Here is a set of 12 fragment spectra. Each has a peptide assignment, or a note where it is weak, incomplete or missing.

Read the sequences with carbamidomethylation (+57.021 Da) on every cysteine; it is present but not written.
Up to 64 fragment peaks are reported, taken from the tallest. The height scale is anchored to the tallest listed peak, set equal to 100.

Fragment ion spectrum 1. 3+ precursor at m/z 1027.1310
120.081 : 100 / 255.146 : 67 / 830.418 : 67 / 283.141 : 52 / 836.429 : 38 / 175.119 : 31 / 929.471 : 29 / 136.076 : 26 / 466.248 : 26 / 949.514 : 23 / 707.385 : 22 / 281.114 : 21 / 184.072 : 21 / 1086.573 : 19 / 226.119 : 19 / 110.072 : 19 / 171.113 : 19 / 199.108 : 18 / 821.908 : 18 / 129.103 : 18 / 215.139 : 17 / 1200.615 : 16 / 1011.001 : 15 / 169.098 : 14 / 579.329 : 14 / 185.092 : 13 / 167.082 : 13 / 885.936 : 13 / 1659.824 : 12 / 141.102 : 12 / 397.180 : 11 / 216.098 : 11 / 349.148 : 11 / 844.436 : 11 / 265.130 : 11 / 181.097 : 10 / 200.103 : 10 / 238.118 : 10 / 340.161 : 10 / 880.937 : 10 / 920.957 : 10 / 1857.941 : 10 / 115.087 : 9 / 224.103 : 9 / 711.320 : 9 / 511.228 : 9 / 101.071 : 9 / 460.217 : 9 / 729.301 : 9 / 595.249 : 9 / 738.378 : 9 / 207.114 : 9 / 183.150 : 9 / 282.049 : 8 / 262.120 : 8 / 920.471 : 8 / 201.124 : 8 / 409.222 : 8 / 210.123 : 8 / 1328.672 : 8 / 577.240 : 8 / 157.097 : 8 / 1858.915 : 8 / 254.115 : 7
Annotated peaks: 101.071 -> Q immonium; 110.072 -> H immonium; 120.081 -> F immonium; 129.103 -> int VG-CO; 136.076 -> Y immonium; 157.097 -> int VG; 167.082 -> int PS-H2O; 171.113 -> int LG; 175.119 -> y(1); 181.097 -> int PT-H2O; 184.072 -> b(2)-H3PO4; 185.092 -> int PS; 199.108 -> int PT; 216.098 -> int NT; 282.049 -> b(2); 283.141 -> b(3)-H3PO4; 340.161 -> b(4)-H3PO4; 349.148 -> int NSF; 397.180 -> b(5)-H3PO4; 409.222 -> y(3); 460.217 -> int PSFQ; 466.248 -> y(4); 511.228 -> b(6)-H3PO4; 579.329 -> y(5); 707.385 -> y(6); 711.320 -> int PSFQNH; 738.378 -> y(12) 2+; 821.908 -> y(14)-NH3 2+; 830.418 -> y(14) 2+; 836.429 -> y(7); 880.937 -> y(15) 2+; 920.471 -> y(16)-H2O 2+; 920.957 -> y(16)-NH3 2+; 929.471 -> y(16) 2+; 949.514 -> y(8); 1011.001 -> y(17) 2+; 1086.573 -> y(9); 1200.615 -> y(10); 1328.672 -> y(11); 1659.824 -> y(14); 1857.941 -> y(16); 1858.915 -> y(16) iso1
Rank 1: NS(ph)VGGNTNSFYPTPSFQNHIEQLGSFR via the M+1 peak (prob. 95%)
Modifications: phosphorylation on S2 | Theoretical neutral mass: 3077.3669 Da | Order not fixed by the main ion series: N1-S2, V3-F10, P14-S15, S25-F26

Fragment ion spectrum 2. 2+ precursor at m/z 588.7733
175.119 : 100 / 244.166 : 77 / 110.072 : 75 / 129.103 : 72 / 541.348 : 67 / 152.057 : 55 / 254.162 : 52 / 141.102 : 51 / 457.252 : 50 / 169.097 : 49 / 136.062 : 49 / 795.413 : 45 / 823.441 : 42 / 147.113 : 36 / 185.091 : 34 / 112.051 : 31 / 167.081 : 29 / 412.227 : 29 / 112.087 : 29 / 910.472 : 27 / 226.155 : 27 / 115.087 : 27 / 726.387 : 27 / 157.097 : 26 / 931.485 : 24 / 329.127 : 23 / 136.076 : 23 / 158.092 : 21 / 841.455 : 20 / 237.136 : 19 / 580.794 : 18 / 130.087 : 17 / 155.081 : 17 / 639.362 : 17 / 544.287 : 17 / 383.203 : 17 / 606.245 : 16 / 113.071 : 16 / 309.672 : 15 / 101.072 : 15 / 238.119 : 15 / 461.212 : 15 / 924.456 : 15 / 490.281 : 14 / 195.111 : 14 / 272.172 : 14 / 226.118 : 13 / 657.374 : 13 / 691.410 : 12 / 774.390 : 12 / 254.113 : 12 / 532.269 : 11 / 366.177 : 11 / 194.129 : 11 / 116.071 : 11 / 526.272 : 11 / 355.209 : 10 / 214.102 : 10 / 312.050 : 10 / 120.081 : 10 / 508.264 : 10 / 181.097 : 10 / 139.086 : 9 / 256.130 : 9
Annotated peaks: 112.087 -> R-NH3 immonium; 141.102 -> a(2); 158.092 -> y(1)-NH3; 169.097 -> b(2); 175.119 -> y(1); 238.119 -> b(3)-H2O; 256.130 -> b(3); 412.227 -> y(8)-H3PO4 2+; 457.252 -> y(4); 461.212 -> y(8) 2+; 526.272 -> y(5)-H2O; 544.287 -> y(5); 639.362 -> y(6)-H2O; 657.374 -> y(6); 726.387 -> y(7)-H3PO4; 823.441 -> y(8)-H3PO4; 910.472 -> y(9)-H3PO4
Rank 1: APSPS(ph)LSPNAR (prob. 70%); alternatively APSPSLS(ph)PNAR (prob. 30%)
These differ only in where the modification sits.

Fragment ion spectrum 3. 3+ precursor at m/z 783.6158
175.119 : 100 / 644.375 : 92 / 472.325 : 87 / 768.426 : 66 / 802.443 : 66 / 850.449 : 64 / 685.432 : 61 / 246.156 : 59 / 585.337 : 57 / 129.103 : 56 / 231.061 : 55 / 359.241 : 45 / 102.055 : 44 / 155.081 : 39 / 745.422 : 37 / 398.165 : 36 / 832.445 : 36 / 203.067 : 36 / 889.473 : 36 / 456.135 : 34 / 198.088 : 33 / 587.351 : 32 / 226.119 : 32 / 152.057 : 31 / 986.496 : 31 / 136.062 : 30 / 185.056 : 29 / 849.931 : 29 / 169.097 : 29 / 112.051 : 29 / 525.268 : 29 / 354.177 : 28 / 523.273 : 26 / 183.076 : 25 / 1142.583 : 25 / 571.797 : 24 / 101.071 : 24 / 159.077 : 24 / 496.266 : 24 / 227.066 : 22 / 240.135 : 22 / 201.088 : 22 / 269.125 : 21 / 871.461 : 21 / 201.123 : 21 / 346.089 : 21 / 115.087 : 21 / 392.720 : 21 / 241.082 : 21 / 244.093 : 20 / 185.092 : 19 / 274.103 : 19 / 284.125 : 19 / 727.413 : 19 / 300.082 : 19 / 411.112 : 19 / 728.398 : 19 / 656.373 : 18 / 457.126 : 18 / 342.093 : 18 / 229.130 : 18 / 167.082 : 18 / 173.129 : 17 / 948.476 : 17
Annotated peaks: nothing assigned
Rank 1: no reliable match

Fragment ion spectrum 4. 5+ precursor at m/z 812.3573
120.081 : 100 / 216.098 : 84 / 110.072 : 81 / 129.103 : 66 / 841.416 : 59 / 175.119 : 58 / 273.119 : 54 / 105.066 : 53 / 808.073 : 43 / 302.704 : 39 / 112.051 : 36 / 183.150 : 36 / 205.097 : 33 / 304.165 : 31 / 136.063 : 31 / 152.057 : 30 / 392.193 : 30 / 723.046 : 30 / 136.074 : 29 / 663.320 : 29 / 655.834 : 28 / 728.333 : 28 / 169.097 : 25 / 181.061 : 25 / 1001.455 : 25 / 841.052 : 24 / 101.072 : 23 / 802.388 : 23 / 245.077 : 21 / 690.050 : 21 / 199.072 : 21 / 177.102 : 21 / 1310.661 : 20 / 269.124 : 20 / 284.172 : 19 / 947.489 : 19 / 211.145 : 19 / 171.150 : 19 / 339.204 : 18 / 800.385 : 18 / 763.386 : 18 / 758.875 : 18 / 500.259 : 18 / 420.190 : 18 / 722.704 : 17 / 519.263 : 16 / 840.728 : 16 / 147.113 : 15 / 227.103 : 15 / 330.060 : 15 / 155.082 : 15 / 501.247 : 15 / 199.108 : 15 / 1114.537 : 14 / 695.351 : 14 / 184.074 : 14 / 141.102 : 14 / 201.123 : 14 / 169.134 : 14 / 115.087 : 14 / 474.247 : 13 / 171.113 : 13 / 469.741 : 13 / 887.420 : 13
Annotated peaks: nothing assigned
Rank 1: no reliable match

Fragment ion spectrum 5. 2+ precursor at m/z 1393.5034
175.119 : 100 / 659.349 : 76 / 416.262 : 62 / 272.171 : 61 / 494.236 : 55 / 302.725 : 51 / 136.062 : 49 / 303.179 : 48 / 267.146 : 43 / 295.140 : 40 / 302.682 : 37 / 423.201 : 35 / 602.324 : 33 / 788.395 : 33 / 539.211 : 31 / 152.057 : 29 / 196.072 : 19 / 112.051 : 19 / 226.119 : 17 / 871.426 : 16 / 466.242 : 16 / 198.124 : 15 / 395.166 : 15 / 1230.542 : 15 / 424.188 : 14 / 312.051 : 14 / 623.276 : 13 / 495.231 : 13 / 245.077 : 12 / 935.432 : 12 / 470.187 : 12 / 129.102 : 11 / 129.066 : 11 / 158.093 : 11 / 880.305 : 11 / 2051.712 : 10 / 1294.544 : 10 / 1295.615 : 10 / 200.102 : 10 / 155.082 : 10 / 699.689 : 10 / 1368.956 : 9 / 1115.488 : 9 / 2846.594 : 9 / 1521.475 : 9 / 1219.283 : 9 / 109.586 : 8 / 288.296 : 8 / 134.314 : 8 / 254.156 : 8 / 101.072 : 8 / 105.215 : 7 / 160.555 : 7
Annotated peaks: nothing assigned
Rank 1: not identified

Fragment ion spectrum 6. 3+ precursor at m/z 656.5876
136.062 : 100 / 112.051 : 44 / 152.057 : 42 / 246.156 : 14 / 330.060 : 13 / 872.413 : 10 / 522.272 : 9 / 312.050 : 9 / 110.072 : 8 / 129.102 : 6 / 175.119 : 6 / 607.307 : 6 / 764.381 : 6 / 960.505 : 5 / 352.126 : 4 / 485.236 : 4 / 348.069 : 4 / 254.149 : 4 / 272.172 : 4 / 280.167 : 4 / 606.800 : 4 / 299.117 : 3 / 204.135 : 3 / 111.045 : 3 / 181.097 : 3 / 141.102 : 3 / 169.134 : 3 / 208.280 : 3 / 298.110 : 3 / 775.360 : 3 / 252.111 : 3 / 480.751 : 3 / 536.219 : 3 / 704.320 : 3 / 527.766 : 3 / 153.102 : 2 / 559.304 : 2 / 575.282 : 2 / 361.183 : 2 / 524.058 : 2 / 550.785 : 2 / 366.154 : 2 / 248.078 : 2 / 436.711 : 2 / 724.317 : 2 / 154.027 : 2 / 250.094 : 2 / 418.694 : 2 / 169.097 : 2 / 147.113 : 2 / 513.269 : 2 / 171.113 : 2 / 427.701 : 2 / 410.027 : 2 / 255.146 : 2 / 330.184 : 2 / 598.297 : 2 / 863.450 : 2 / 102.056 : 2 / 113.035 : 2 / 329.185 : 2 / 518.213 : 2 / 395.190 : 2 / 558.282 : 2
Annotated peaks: 102.056 -> E immonium; 110.072 -> H immonium; 175.119 -> y(1); 181.097 -> y(3) 2+; 246.156 -> y(2); 252.111 -> b(3); 361.183 -> y(3); 366.154 -> b(4); 427.701 -> y(8)-H2O 2+; 436.711 -> y(8) 2+; 485.236 -> y(9) 2+; 536.219 -> b(6)-H3PO4; 575.282 -> y(5); 704.320 -> y(6); 775.360 -> y(7); 872.413 -> y(8)
Rank 1: GGHNTS(ph)PST(ph)PPAEVDDAR (prob. 45%); alternatively GGHNT(ph)SPST(ph)PPAEVDDAR (prob. 15%); alternatively GGHNTS(ph)PS(ph)TPPAEVDDAR (prob. 15%); alternatively GGHNTSPS(ph)T(ph)PPAEVDDAR (prob. 10%)
These differ only in where the modification sits.

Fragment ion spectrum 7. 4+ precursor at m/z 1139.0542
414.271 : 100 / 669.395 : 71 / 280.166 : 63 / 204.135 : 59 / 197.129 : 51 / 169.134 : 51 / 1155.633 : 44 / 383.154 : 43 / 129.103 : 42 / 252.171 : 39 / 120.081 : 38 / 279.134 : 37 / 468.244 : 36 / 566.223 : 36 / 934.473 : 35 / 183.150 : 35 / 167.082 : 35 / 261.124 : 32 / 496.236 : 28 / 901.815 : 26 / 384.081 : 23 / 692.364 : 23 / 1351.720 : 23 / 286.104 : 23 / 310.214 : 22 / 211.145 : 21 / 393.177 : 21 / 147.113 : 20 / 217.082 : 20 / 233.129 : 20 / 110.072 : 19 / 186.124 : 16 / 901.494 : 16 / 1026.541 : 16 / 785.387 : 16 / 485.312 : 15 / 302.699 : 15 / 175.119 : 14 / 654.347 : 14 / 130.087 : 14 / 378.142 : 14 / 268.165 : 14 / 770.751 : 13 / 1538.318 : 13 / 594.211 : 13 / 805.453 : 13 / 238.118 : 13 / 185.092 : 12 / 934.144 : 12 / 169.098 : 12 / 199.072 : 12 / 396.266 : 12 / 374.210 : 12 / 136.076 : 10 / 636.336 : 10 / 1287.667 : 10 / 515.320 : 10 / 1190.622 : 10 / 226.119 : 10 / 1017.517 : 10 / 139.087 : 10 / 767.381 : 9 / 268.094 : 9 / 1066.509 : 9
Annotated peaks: nothing assigned
Rank 1: unidentified

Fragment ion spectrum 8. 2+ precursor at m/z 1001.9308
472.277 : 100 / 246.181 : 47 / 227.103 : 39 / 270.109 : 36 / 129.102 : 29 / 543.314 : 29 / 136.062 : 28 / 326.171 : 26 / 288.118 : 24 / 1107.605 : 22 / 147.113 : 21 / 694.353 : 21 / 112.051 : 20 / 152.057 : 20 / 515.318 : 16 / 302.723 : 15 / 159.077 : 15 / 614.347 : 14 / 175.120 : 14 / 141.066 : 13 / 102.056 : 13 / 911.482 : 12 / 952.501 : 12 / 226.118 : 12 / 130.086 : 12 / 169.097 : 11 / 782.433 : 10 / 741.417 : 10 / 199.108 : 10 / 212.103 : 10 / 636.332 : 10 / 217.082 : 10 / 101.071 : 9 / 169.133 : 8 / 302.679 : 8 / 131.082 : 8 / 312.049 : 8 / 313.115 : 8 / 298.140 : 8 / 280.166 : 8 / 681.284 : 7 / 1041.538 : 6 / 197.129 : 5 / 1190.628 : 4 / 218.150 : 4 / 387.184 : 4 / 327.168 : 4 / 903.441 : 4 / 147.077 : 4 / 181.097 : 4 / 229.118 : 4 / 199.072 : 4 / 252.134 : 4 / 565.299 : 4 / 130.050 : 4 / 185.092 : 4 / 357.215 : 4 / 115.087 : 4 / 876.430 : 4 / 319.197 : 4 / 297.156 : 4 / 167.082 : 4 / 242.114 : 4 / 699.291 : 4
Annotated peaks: nothing assigned
Rank 1: unassigned

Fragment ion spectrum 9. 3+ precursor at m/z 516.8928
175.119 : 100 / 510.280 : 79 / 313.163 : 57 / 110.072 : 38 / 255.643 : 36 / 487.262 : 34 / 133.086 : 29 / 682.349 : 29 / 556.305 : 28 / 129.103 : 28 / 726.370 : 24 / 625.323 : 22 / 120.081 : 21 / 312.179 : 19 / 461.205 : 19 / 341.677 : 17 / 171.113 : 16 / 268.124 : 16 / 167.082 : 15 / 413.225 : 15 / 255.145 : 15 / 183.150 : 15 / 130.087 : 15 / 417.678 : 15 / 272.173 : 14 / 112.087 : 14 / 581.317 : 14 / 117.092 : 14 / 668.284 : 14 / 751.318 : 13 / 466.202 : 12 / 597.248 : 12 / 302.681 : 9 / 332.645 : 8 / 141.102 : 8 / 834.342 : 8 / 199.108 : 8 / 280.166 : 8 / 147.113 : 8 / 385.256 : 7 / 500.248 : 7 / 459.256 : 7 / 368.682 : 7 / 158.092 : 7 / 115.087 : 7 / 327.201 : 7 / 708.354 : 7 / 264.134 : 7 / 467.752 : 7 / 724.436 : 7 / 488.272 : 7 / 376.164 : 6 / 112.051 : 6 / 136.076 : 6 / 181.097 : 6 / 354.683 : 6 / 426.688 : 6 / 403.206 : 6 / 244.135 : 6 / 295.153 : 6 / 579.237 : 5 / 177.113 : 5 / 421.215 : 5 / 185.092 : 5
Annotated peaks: 110.072 -> H immonium; 112.087 -> R-NH3 immonium; 158.092 -> y(1)-NH3; 175.119 -> y(1); 255.643 -> y(4) 2+; 295.153 -> y(2)-NH3; 312.179 -> y(2); 413.225 -> y(3); 466.202 -> b(5)-H3PO4; 510.280 -> y(4); 581.317 -> y(5); 597.248 -> b(6)-H3PO4; 668.284 -> b(7)-H3PO4
Rank 1: STAHS(ph)MATTAPTHR (prob. 40%); alternatively S(ph)TAHSMATTAPTHR (prob. 35%); alternatively ST(ph)AHSMATTAPTHR (prob. 20%)
These differ only in where the modification sits.

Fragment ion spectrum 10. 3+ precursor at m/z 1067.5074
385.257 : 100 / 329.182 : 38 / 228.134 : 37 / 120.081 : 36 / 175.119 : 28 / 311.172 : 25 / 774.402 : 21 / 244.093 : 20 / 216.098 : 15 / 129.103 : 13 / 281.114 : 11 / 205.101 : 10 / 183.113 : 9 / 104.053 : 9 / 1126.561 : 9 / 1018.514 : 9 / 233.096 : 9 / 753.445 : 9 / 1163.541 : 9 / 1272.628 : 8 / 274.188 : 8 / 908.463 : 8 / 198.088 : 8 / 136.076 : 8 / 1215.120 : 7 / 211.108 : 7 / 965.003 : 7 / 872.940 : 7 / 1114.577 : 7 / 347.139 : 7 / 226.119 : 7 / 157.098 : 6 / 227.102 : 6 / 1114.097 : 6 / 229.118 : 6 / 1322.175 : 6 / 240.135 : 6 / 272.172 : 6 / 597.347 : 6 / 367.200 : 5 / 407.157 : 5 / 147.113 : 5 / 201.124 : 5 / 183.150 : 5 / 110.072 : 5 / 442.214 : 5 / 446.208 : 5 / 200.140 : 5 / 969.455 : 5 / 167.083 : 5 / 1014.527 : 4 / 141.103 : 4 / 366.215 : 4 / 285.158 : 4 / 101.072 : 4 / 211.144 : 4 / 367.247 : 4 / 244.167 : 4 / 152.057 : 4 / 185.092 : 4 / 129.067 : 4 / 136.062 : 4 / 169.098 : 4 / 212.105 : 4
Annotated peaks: 101.072 -> Q immonium; 104.053 -> M immonium; 129.067 -> int AG; 175.119 -> y(1); 183.150 -> int PL-CO; 198.088 -> int NT-H2O; 200.140 -> a(2); 205.101 -> int TM-CO; 211.108 -> b(2)-NH3; 211.144 -> int PL; 216.098 -> int NT; 228.134 -> b(2); 233.096 -> int TM; 311.172 -> b(3)-H2O; 329.182 -> b(3); 347.139 -> int NTM; 367.247 -> y(3)-H2O; 385.257 -> y(3); 442.214 -> b(4)-H2O; 446.208 -> int NTMV; 753.445 -> y(6); 774.402 -> y(14) 2+; 872.940 -> y(17)-H3PO4 2+; 908.463 -> y(18)-H3PO4 2+; 965.003 -> y(19)-H3PO4 2+; 1215.120 -> y(24)-H3PO4 2+; 1272.628 -> y(25)-H3PO4 2+
Rank 1: INTMVDSDAQVLAGAS(ph)PGNTPVNDRPDPLR (prob. 95%)
Modifications: phosphorylation on S16 | Theoretical neutral mass: 3199.4969 Da | Order not fixed by the main ion series: I1-N2, M4-S16, P17-D24, R25-D27, P28-L29

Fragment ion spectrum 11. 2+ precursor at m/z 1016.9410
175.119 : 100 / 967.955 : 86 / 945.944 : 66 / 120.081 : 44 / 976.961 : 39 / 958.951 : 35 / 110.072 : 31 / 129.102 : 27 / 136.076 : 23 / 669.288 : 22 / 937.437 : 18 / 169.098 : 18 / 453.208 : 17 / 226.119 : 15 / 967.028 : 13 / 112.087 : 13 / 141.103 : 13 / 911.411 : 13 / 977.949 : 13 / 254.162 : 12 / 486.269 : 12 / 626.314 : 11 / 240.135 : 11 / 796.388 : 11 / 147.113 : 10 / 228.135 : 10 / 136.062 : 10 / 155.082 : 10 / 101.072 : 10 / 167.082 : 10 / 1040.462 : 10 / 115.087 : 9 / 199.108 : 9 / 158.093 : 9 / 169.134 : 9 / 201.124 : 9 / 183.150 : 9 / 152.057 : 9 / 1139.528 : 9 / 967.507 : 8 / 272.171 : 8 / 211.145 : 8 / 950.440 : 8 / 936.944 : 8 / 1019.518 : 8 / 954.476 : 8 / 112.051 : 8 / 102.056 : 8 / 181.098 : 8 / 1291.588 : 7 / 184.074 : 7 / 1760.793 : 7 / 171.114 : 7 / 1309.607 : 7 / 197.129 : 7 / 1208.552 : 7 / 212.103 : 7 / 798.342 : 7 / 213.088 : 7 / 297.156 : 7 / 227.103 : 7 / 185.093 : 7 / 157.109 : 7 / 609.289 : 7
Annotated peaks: 102.056 -> E immonium; 110.072 -> H immonium; 112.087 -> R-NH3 immonium; 120.081 -> F immonium; 136.076 -> Y immonium; 157.109 -> y(1)-H2O; 158.093 -> y(1)-NH3; 175.119 -> y(1); 453.208 -> y(3); 609.289 -> b(5)-NH3; 626.314 -> b(5); 669.288 -> y(5); 796.388 -> b(7)-H3PO4; 798.342 -> y(6); 911.411 -> y(7); 967.955 -> p-H3PO4 2+; 1040.462 -> y(8); 1139.528 -> y(9); 1208.552 -> y(10)-H3PO4; 1309.607 -> y(11)-H3PO4; 1760.793 -> b(15)-H3PO4
Rank 1: AFNHRTS(ph)VEIESEYDR (prob. 90%); alternatively AFNHRT(ph)SVEIESEYDR (prob. 10%)
These differ only in where the modification sits.
Modifications: phosphorylation on S7 | Theoretical neutral mass: 2031.8687 Da | Order not fixed by the main ion series: A1-R5, T6-S7, S12-E13, Y14-D15

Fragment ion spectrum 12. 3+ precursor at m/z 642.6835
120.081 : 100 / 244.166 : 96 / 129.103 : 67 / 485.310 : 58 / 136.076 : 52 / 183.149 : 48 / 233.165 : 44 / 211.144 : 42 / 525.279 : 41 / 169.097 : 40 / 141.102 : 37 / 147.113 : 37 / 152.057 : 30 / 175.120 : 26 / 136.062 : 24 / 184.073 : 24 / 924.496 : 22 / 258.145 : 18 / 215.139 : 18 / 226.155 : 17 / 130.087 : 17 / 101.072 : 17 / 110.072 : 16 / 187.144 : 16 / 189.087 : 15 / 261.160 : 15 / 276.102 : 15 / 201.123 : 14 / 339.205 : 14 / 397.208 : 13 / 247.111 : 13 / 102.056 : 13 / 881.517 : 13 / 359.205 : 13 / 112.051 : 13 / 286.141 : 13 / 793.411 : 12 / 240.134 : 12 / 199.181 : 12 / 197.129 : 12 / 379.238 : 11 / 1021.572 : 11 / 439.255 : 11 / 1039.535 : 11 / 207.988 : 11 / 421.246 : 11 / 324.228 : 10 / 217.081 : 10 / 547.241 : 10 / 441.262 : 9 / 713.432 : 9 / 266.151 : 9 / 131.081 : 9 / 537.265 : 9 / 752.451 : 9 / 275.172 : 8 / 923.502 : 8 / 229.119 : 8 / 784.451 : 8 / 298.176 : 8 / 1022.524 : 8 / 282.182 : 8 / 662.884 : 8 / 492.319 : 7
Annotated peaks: 101.072 -> Q immonium; 129.103 -> y(1)-H2O; 130.087 -> y(1)-NH3; 141.102 -> a(2); 147.113 -> y(1); 169.097 -> b(2); 258.145 -> y(2)-NH3; 266.151 -> b(3); 275.172 -> y(2); 282.182 -> int API; 324.228 -> int PII; 339.205 -> int PLQ; 379.238 -> b(4); 397.208 -> int PALD; 439.255 -> int LDPL; 441.262 -> y(8) 2+; 485.310 -> y(4); 492.319 -> b(5); 713.432 -> y(6); 784.451 -> y(7); 881.517 -> y(8); 1021.572 -> y(10)-H2O
Rank 1: PAPIIT(ph)TLGTPALDPLQK (prob. 40%); alternatively PAPIITT(ph)LGTPALDPLQK (prob. 35%); alternatively PAPIITTLGT(ph)PALDPLQK (prob. 25%)
These differ only in where the modification sits.

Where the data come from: The sample derives from Neurospora crassa. The spectra were recorded on Q Exactive.